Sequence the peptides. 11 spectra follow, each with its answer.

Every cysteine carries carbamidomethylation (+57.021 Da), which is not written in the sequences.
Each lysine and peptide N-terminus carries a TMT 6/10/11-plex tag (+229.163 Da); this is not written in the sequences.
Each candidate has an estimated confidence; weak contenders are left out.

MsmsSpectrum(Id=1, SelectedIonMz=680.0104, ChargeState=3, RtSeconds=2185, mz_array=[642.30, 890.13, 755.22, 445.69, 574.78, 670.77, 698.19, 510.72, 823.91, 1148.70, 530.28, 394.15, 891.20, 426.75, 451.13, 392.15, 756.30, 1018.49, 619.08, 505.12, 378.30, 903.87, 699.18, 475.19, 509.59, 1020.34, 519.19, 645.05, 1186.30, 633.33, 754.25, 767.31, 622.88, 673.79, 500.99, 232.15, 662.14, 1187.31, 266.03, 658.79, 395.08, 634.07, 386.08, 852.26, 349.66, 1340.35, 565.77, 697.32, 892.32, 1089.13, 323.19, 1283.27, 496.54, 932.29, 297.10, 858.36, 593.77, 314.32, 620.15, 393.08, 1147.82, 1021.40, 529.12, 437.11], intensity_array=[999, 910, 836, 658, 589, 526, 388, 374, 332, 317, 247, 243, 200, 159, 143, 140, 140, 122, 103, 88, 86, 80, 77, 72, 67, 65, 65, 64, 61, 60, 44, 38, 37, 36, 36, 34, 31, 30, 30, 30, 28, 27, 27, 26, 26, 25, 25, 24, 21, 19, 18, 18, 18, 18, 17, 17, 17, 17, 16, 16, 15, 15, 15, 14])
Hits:
1) ATQPAGPPAQPCQLCGR - 0.99
Backbone bonds with an ion: 11 of 16 | Order not fixed by the main ion series: A1-Q3, P4-A5, P11-C12, G16-R17
Labelled peaks:
232.15,y2
378.30,b6^2
392.15,y3
393.08,y3 M+1
426.75,b7^2
445.69,y7^2
475.19,b8^2
505.12,y4
509.59,y8^2
510.72,b9^2
530.28,b3
565.77,b10-18^2
574.78,b10^2
633.33,y5
642.30,y11^2
670.77,y12^2
698.19,b5
699.18,b5 M+1
755.22,b6 or y14^2
767.31,b13^2
823.91,b14^2
852.26,b7
890.13,y7
891.20,y7 M+1
903.87,b15^2
1018.49,y8
1020.34,b9
1021.40,b9 M+1
1148.70,b10
1186.30,y10
1187.31,y10 M+1
1340.35,y12

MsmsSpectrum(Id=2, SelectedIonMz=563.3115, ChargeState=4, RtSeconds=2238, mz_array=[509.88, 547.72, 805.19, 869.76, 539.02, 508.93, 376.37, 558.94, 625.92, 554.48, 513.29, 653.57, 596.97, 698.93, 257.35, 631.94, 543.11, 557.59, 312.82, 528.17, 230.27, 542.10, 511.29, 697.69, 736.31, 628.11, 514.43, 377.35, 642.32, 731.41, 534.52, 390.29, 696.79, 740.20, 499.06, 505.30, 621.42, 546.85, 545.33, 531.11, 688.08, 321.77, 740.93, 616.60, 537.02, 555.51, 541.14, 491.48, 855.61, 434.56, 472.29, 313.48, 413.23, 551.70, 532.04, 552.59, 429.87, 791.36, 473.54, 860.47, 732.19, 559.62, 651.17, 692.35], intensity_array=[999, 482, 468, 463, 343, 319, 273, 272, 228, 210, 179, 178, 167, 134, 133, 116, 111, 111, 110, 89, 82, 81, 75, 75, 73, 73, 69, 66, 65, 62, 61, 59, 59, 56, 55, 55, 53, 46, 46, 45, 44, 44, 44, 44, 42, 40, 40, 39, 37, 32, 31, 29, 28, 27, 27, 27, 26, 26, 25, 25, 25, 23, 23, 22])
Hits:
1) GQGAPAREPVISSEEHK - 0.99
Backbone bonds with an ion: 9 of 16 | Order not fixed by the main ion series: G1-G3, P5-R7, E8-P9, S12-E14
Labelled peaks:
257.35,y2^2
376.37,y1
377.35,y1 M+1
472.29,b3
513.29,y2
514.43,y2 M+1
543.11,b4
547.72,b9^2
558.94,precursor-18^4
596.97,b10^2
625.92,b16^3
642.32,y3
653.57,b11^2
692.35,y10^2
805.19,b14^2
869.76,b15^2

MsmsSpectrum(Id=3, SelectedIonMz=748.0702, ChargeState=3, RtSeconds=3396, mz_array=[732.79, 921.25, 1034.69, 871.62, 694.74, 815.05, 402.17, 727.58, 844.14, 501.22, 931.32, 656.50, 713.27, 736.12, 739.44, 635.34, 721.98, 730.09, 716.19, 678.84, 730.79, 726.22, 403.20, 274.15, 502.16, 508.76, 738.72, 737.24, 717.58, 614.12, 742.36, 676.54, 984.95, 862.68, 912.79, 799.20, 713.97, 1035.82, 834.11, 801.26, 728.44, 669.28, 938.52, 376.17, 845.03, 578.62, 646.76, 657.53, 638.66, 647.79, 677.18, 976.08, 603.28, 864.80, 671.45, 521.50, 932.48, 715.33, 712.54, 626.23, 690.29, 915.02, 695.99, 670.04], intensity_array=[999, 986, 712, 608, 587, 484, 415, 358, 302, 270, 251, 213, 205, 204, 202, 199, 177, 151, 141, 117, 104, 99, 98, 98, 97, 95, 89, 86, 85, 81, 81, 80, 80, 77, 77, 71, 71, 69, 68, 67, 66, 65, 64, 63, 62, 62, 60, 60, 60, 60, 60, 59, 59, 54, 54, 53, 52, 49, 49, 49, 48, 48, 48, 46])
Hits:
1) VQASDGGSPQLSSNALVQVR - 0.90
Backbone bonds with an ion: 10 of 19 | Order not fixed by the main ion series: V1-D5, P9-L11, S13-A15
Labelled peaks:
274.15,y2
402.17,y3
403.20,y3 M+1
501.22,y4
502.16,y4 M+1
614.12,y5
635.34,b11^2
656.50,y12^2
678.84,b12^2
713.27,b5-17 or b13-18^2
730.09,b5
742.36,precursor-18^3
815.05,b15^2
844.14,b7
845.03,b7 M+1
871.62,b16^2
921.25,b17^2
931.32,b8
932.48,b8 M+1
984.95,b18^2
1034.69,b19^2

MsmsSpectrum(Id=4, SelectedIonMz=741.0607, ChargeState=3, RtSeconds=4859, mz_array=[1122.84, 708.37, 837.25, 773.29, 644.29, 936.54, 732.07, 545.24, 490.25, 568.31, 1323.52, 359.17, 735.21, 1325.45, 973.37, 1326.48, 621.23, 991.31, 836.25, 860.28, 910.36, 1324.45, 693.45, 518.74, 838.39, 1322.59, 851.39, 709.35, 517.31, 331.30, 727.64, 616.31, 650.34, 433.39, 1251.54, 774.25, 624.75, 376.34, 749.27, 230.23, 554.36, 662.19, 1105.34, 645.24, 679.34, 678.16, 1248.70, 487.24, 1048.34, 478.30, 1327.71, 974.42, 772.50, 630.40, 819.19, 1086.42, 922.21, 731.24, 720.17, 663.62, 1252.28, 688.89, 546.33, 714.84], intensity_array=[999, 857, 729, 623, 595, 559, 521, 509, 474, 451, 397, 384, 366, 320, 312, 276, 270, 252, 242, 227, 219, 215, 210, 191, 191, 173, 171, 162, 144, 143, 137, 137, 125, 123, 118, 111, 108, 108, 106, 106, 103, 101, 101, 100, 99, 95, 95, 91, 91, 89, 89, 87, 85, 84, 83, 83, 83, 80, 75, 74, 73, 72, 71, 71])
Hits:
1) NVHINDNVLHSAFEVGAR - 0.99
Backbone bonds with an ion: 8 of 17 | Order not fixed by the main ion series: N1-D6, F13-E14, V15-R18
Labelled peaks:
478.30,y9-18^2
487.24,y9^2
518.74,b7^2
568.31,b8^2
624.75,b9^2
650.34,y12^2
678.16,y6
693.45,b10^2 or b4
731.24,y7-18
735.21,precursor-18^3
749.27,y7
772.50,b12^2
836.25,y8
910.36,b14^2
922.21,b6
973.37,y9
974.42,y9 M+1
1086.42,y10
1248.70,b9

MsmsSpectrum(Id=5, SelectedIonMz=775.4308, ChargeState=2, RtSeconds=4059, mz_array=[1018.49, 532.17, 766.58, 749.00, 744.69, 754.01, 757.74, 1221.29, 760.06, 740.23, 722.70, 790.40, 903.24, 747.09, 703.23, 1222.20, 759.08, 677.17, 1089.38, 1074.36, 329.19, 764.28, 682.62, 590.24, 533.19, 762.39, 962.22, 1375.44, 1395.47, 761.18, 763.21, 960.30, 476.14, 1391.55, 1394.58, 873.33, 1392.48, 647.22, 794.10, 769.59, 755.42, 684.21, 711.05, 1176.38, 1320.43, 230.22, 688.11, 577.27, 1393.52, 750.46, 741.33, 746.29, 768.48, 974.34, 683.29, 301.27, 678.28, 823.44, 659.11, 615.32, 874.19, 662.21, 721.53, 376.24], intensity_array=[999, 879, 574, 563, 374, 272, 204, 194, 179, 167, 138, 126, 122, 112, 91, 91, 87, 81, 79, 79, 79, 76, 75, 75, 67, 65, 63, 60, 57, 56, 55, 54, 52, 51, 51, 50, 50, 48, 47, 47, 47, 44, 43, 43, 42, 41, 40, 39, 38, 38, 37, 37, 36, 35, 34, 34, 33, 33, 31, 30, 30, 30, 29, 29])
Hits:
1) VFNSIIDASAQR - 0.99
Backbone bonds with an ion: 10 of 11 | Order not fixed by the main ion series: A10-Q11
Labelled peaks:
329.19,b1
476.14,b2
532.17,y5
533.19,y5 M+1
590.24,b3
647.22,y6
659.11,b4-18
677.17,b4
678.28,b4 M+1
760.06,y7
761.18,y7 M+1
762.39,a5
766.58,precursor-18^2
790.40,b5
873.33,y8
874.19,y8 M+1
903.24,b6
960.30,y9
1018.49,b7
1074.36,y10
1089.38,b8
1176.38,b9
1221.29,y11
1222.20,y11 M+1
1375.44,b11

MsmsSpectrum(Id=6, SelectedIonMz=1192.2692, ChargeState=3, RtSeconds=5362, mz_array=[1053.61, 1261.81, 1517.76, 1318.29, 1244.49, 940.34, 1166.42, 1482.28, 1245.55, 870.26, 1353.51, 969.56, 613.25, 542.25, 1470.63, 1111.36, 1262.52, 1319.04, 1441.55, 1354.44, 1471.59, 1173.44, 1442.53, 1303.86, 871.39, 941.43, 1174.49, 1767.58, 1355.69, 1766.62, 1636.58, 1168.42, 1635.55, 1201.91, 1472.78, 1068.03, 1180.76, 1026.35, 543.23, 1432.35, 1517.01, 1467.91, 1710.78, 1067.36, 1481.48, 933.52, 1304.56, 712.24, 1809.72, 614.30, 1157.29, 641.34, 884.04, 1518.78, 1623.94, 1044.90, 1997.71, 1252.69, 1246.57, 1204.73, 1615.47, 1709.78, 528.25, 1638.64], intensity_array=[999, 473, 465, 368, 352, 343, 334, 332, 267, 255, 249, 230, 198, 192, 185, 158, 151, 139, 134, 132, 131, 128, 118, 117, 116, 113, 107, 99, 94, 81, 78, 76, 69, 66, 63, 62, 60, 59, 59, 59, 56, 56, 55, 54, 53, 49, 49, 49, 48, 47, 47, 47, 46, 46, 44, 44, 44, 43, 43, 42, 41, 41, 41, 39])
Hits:
1) VQALNDVGFAPEPAAVMGHSGEDLPMVAPGNVR - 0.99
Backbone bonds with an ion: 21 of 32 | Order not fixed by the main ion series: Q2-A3, N5-D6, P11-E12, P13-A14, G18-H19, G21-E22, P25-M26, P29-R33
Labelled peaks:
528.25,b3
542.25,y5
543.23,y5 M+1
613.25,y6
614.30,y6 M+1
641.34,b4
712.24,y7
870.26,b6
871.39,b6 M+1
884.04,y17^2
933.52,y18^2
940.34,y9
941.43,y9 M+1
1026.35,b8
1053.61,y10
1067.36,b19^2
1111.36,b20^2
1166.42,y23^2
1168.42,y11
1173.44,b9
1174.49,b9 M+1
1244.49,b10
1245.55,b10 M+1
1252.69,b23-18^2
1261.81,b23^2
1303.86,y26^2
1318.29,b24^2
1353.51,y27^2
1432.35,b26^2
1441.55,y14
1442.53,y14 M+1
1467.91,y29^2
1470.63,b12
1471.59,b12 M+1
1481.48,b27^2
1517.01,b28^2
1623.94,y32^2
1635.55,y16
1636.58,y16 M+1
1638.64,b14
1709.78,b15
1766.62,y17
1767.58,y17 M+1

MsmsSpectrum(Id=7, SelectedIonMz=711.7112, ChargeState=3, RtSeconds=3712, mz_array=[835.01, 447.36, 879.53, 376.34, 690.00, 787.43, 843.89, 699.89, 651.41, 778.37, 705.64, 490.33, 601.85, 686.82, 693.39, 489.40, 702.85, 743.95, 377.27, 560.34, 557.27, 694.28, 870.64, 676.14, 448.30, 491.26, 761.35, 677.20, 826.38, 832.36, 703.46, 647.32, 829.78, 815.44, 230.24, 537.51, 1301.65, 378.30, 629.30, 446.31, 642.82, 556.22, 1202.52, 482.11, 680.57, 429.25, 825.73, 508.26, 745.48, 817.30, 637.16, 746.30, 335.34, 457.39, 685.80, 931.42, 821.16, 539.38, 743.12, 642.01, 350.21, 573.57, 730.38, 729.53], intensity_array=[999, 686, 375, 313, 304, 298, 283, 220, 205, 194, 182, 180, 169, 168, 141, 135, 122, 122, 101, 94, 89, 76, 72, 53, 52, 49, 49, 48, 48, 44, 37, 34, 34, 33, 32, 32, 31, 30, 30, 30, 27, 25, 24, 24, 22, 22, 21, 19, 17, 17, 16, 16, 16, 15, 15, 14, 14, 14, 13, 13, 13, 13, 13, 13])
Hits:
1) NEETNQQEVANSLAK - 0.99
Backbone bonds with an ion: 9 of 14 | Order not fixed by the main ion series: N1-T4, N5-Q7
Labelled peaks:
376.34,y1
377.27,y1 M+1
429.25,y2-18
447.36,y2
448.30,y2 M+1
537.51,b7^2
560.34,y3
601.85,b8^2
629.30,y4-18
647.32,y4
651.41,b9^2
686.82,b10^2
703.46,b4
705.64,precursor-18^3
743.95,b11^2
761.35,y5
778.37,b12-18^2
787.43,b12^2
815.44,y6-17
832.36,y6
835.01,b13-18^2
843.89,b13^2
870.64,b14-18^2
879.53,b14^2
1202.52,b8
1301.65,b9

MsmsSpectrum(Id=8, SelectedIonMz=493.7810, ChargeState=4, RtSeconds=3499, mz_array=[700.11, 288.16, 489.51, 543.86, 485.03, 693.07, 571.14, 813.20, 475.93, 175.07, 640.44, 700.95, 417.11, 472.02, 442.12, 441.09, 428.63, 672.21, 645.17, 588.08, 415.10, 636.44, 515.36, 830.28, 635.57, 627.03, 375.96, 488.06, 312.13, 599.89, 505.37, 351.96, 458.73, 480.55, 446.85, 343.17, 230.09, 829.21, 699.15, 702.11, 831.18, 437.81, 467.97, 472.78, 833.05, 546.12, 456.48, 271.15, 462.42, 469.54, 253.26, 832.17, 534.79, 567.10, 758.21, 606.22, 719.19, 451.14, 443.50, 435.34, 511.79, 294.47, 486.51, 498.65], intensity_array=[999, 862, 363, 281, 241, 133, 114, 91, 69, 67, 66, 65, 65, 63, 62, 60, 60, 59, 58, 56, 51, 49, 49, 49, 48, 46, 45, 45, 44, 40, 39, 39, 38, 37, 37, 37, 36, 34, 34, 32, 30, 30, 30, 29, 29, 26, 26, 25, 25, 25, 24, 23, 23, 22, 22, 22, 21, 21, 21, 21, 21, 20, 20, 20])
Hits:
1) KIEISGPSNFEHR - 0.98
Backbone bonds with an ion: 6 of 12 | Order not fixed by the main ion series: K1-I2, E3-G6, P7-N9
Labelled peaks:
175.07,y1
312.13,y2
441.09,y3
489.51,precursor-18^4
543.86,b6^2
571.14,y4-17
588.08,y4
693.07,b9^2 or y12^2
700.11,b2
700.95,b2 M+1

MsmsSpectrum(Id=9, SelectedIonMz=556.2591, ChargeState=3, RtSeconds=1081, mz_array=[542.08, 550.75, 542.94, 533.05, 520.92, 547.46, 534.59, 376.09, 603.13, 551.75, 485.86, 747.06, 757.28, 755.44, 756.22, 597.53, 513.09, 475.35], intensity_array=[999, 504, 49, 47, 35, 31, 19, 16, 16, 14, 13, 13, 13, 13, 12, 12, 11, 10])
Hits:
1) LAQECCYHSNR - 0.90
Backbone bonds with an ion: 1 of 10 | Order not fixed by the main ion series: L1-Q3, E4-R11
Labelled peaks:
542.08,b3
542.94,b3 M+1

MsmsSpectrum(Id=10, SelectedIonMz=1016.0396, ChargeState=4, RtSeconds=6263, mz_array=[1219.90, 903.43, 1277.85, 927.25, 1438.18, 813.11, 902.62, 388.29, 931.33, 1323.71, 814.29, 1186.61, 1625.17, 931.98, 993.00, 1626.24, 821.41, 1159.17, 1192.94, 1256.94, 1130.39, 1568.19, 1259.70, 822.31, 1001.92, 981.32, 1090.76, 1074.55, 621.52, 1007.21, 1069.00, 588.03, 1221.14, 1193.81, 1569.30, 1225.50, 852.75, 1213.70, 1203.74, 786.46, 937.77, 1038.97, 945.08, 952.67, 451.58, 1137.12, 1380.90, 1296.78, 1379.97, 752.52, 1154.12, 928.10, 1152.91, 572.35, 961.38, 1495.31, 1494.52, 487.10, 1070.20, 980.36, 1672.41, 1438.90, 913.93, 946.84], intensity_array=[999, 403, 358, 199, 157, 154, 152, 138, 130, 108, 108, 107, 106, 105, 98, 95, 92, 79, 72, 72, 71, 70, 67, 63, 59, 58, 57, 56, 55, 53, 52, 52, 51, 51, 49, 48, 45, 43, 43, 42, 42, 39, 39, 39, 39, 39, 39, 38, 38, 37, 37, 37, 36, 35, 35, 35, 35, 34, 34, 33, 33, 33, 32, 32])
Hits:
1) LNSKPQDLTDAYGPPSNFLEIDIFNPQTVGVGR - 0.90
Backbone bonds with an ion: 11 of 32 | Order not fixed by the main ion series: L1-A11, Y12-G13, P14-E20, P26-Q27, G30-R33
Labelled peaks:
388.29,y4
487.10,y5
588.03,y6
813.11,y8
821.41,b11^2
902.62,y16^2 or b12^2
927.25,y9
928.10,y9 M+1
931.33,b13^2
1074.55,y10
1323.71,b20^2
1379.97,b21^2
1438.18,b22^2
1625.17,b25^2

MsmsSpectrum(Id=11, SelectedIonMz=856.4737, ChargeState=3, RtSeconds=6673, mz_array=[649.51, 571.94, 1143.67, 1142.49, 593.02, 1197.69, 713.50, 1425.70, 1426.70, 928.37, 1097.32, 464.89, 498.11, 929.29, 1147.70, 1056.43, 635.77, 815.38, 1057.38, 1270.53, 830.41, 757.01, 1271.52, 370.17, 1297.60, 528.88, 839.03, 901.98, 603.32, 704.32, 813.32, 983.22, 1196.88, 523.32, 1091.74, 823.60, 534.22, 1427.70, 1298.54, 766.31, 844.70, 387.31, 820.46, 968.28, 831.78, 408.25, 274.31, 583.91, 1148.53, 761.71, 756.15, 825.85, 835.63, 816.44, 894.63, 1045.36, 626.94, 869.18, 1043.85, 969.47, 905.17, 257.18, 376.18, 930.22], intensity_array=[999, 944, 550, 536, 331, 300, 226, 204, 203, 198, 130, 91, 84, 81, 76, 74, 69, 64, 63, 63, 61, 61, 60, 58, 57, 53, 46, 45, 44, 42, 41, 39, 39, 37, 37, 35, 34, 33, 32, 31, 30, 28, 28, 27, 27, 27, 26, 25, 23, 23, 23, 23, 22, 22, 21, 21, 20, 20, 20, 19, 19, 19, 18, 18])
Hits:
1) ISGQEAIQQLQPPEDGLFLVR - 0.99
Backbone bonds with an ion: 11 of 20 | Order not fixed by the main ion series: I1-A6, P13-D15, G16-L17, V20-R21
Labelled peaks:
370.17,y3-17
387.31,y3
464.89,b7^2
523.32,y9^2
534.22,y4
571.94,y10^2
593.02,b9^2
635.77,y11^2
649.51,b10^2
704.32,y6
713.50,b11^2
761.71,b12^2
815.38,b6
816.44,b6 M+1
820.46,y14^2
928.37,b7
929.29,b7 M+1
1045.36,y9
1056.43,b8
1142.49,y10
1147.70,b19^2
1270.53,y11
1271.52,y11 M+1
1297.60,b10
1298.54,b10 M+1
1425.70,b11
1426.70,b11 M+1

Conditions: Derived from Mus musculus. Protease: trypsin. The fragments were produced by CID. The fragment scans are low resolution (about ±0.5 m/z).